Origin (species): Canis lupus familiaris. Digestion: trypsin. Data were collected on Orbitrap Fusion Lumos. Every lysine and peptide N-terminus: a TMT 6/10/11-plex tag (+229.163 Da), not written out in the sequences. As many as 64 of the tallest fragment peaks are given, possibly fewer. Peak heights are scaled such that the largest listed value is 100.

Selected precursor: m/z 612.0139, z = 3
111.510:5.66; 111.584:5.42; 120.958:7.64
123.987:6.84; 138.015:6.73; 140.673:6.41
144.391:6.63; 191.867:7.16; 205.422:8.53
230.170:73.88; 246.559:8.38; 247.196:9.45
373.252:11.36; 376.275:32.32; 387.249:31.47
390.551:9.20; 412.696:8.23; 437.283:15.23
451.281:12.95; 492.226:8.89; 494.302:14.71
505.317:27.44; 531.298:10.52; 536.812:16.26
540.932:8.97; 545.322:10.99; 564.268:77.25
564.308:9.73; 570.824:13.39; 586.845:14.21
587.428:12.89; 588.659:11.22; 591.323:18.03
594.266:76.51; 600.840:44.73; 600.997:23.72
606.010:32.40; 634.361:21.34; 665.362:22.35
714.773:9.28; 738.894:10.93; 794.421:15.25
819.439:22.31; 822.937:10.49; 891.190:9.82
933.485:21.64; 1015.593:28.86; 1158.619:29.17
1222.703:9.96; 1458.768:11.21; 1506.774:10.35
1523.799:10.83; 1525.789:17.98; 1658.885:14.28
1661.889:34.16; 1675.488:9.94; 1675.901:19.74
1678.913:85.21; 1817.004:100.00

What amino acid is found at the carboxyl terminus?
Lysine (K).

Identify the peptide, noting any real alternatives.
KGEQNGQEEK
Conf.: firm

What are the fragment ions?
whole tag 230.170, y1 376.275, b3++ 387.249, b4++ 451.281, y2 505.317, b6++ 536.812, b1 587.428, b7++ 600.840, p-H2O+++ 606.010, y3 634.361, b8++ 665.362, y5 819.439, y6 933.485, b5 1015.593, b9 1458.768

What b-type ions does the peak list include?
b1, b3, b4, b5, b6, b7, b8 and b9.

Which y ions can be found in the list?
y1, y2, y3, y5 and y6.

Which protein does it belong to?
Mothers against decapentaplegic homolog (SMAD3, A0A8P0SLD7), residues 204 to 213; it is shared, with other genes numbering 1.

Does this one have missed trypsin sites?
1 missed, following K1.